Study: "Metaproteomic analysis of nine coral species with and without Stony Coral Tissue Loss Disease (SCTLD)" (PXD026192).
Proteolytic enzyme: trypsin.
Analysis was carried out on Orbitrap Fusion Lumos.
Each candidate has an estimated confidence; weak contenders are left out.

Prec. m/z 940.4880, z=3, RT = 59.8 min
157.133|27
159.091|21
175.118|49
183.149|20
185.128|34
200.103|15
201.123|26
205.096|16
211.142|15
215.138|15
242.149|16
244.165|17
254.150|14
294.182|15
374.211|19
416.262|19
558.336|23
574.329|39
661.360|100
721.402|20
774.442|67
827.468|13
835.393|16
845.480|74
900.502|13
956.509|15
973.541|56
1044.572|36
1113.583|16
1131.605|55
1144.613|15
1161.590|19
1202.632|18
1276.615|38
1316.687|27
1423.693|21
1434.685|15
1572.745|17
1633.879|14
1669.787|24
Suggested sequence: LAFGEDSEVIKNSLNASAQAISGTGALR (90%)
Elemental formula: C120H199N35O43; Precursor error: -1.4 ppm; Intensity explained: 63%; Backbone bonds with an ion: 11 of 27; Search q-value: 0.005; Observed mass: 2818.442 Da; Residues whose order the peaks leave open: L1-A2, F3-L14, N15-A16, G23-T24, G25-L27
Peak annotations: 661.360 y(7); 845.480 y(9); 774.442 y(8); 973.541 y(10); 1131.605 y(12); 175.118 y(1); 574.329 y(6); 1044.572 y(11); 185.128 b(2); 157.133 a(2); 1316.687 y(14); 201.123 int SL; 416.262 y(4); 242.149 int GAL; 205.096 int FG; 200.103 int AQ; 956.509 y(10)-NH3; 827.468 y(9)-H2O
Likely co-fragmented peptide: ASIDAFDNFDNIALAQR, 2+, precursor 940.96. Ions: 374.211 y(3); 558.336 y(5); 1161.590 y(10); 1276.615 y(11); 1423.693 y(12)